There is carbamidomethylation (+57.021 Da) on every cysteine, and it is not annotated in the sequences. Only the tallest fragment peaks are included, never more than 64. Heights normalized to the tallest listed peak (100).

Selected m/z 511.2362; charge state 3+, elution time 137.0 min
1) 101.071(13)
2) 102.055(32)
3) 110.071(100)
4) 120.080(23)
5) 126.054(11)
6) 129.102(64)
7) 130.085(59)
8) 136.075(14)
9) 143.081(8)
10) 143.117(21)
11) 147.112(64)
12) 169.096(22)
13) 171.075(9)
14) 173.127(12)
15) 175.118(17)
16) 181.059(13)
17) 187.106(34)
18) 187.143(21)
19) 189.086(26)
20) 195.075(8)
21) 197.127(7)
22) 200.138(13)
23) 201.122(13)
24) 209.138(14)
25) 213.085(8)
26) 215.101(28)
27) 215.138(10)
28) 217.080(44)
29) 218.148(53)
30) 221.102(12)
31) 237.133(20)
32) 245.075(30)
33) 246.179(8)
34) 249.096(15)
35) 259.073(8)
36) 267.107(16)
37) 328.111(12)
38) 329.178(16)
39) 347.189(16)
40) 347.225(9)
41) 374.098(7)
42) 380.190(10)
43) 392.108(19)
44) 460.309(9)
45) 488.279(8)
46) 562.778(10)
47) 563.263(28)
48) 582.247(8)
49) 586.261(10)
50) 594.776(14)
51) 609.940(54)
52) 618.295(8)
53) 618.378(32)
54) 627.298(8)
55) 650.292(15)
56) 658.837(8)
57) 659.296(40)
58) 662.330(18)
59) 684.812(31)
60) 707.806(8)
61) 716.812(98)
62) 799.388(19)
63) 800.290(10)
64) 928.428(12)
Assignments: 110.07 (imm(H)); 716.81 (y12^2); 129.10 (y1-H2O); 147.11 (y1); 130.09 (y1-NH3); 218.15 (y2); 217.08 (internal-TD); 659.30 (y11^2); 187.11 (a2); 102.06 (imm(E)); 684.81 (y12-CH4SO^2); 245.08 (internal-DE); 215.10 (b2); 563.26 (y5); 189.09 (internal-TD-CO); 237.13 (internal-HV); 799.39 (y7); 392.11 (internal-DEM[+15.9949]); 662.33 (y6); 267.11 (internal-EH); 347.19 (y3); 329.18 (y3-H2O); 650.29 (y11-H2O^2); 249.10 (internal-EH-H2O); 594.78 (y10^2); 209.14 (internal-HV-CO); 200.14 (y2-H2O); 201.12 (y2-NH3); 928.43 (y8); 562.78 (y10-CH4SO^2); 380.19 (internal-LEH); 707.81 (y12-H2O^2); 627.30 (y11-CH4SO^2); 374.10 (internal-DEM[+15.9949]-H2O)
Peptide: VDEM[+15.9949]LEHVTDEAK, probability 99%
Modifications: oxidation on M4
Molecular formula: C63H102N16O26S
Theoretical neutral mass: 1530.6872 Da
Mass error: -0.3 ppm
Measured neutral mass: 1530.687 Da

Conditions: Source species: Brugia malayi. The sample: material: whole worms; time: adult male; treatment: PNGase F deglycosylation in 18O water; extract: total tryptic peptides (no enrichment). The peptides come from proteins digested with trypsin. Acquisition was done on Q Exactive.